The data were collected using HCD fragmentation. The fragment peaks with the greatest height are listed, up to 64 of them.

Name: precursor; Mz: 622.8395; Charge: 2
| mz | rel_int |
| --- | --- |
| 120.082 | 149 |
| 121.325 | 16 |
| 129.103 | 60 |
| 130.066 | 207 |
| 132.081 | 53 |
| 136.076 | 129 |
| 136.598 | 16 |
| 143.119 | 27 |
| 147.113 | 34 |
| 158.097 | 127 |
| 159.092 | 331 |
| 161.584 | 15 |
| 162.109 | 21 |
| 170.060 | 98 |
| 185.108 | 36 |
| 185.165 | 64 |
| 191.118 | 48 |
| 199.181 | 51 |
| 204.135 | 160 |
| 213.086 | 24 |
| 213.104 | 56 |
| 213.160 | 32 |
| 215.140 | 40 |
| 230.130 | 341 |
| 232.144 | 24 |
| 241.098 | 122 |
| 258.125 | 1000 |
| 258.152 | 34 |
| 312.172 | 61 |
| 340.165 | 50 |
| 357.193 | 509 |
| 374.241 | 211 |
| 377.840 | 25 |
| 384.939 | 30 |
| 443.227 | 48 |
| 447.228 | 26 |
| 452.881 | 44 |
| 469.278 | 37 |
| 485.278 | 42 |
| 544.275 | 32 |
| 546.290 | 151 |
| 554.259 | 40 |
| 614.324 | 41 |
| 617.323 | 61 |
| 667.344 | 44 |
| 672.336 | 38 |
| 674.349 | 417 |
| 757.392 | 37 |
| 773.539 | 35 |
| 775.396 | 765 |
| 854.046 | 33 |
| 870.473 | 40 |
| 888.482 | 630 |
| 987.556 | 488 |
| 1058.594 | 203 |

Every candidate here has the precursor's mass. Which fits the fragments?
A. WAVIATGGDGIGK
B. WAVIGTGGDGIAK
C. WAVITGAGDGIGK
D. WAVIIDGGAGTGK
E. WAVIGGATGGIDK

C = WAVITGAGDGIGK.

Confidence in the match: 0.99
Labelled peaks:
y1-H2O 129.103
y1 147.113
immonium W 159.092
internal VI-CO 185.165
y2 204.135
internal VI 213.160
internal IT 215.140
a2 230.130
b2 258.125
b3 357.193
y4 374.241
y11-H2O++ 485.278
y6 546.290
p-NH3++ 614.324
y7 617.323
y8 674.349
y9-H2O 757.392
y9 775.396
y10-H2O 870.473
y10 888.482
y11 987.556
y12 1058.594